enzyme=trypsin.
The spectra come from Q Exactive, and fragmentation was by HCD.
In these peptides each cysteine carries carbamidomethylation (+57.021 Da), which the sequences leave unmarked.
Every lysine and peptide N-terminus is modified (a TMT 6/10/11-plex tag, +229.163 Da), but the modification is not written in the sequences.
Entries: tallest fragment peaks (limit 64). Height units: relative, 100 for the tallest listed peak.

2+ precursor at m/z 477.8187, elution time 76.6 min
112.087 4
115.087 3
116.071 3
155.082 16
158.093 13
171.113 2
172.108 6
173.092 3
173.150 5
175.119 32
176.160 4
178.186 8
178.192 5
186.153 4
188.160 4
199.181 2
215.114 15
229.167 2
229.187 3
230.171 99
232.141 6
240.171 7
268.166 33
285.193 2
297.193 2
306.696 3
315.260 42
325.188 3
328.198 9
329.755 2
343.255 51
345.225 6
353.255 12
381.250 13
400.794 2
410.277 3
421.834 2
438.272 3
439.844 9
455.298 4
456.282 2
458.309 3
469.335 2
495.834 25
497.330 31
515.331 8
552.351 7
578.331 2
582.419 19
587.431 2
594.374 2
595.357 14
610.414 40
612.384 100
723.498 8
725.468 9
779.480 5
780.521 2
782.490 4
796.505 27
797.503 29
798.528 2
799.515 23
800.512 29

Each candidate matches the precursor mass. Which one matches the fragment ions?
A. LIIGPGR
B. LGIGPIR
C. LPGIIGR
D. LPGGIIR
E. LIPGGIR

Answer: C
Ion types: b and y; matched: 7 for A, 5 for B, 12 for C, 8 for D and 7 for E.

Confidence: very likely, 85%
Lower-ranked matches: LPGLLGR | long shot, 15%
What each peak is, assuming the first: 112.09 [imm(R-NH3)] | 155.08 [int(PG)] | 158.09 [y1-NH3] | 171.11 [int(GI)] | 175.12 [y1] | 215.11 [y2-NH3] | 230.17 [cleaved tag] | 232.14 [y2] | 268.17 [int(PGI)] | 306.70 [y6 2+] | 315.26 [a1] | 328.20 [y3-NH3] | 343.26 [b1] | 345.23 [y3] | 381.25 [int(PGII)] | 438.27 [int(PGIIG)] | 458.31 [y4] | 469.34 [a3] | 497.33 [b3] | 515.33 [y5] | 582.42 [a4] | 595.36 [y6-NH3] | 610.41 [b4] | 612.38 [y6] | 723.50 [b5] | 780.52 [b6]